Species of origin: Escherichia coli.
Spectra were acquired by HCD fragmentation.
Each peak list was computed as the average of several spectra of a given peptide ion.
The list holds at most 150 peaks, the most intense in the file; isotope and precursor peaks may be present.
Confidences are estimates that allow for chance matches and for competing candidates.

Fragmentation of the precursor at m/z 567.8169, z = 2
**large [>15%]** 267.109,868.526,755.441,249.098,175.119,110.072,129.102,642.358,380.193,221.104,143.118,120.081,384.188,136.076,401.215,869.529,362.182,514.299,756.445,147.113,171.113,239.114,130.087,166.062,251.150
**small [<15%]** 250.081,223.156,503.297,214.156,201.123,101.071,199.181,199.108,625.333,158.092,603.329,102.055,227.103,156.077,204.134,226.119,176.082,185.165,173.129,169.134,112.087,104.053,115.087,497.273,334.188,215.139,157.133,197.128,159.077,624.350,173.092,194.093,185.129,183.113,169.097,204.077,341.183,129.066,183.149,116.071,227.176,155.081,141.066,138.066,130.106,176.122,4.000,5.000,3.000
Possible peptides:
1. EHLLQLPER (confidence 0.99)
PTMs: none; Chemical formula: C50H83N15O15; Calculated mass: 1133.6193 Da; Explained intensity: 66%; Backbone bonds with an ion: 7 of 8; Taxon: Escherichia coli; Residues whose order the peaks leave open: P7-E8
Explained peaks: 101.071 is imm Q; 102.055 is a(1); 110.072 is imm H; 112.087 is imm R-NH3; 158.092 is y(1)-NH3; 175.119 is y(1); 176.122 is y(1) iso1; 199.108 is PE-CO internal; 199.181 is LL-CO internal; 223.156 is HL-CO internal; 227.103 is PE internal; 227.176 is LL internal; 239.114 is a(2); 249.098 is b(2)-H2O; 251.150 is HL internal; 267.109 is b(2); 362.182 is b(3)-H2O; 380.193 is b(3); 384.188 is y(3)-NH3; 401.215 is y(3); 497.273 is y(4)-NH3; 503.297 is y(8) 2+; 514.299 is y(4); 603.329 is b(5)-H2O; 624.350 is y(5)-H2O; 625.333 is y(5)-NH3; 642.358 is y(5); 755.441 is y(6); 756.445 is y(6) iso1; 868.526 is y(7); 869.529 is y(7) iso1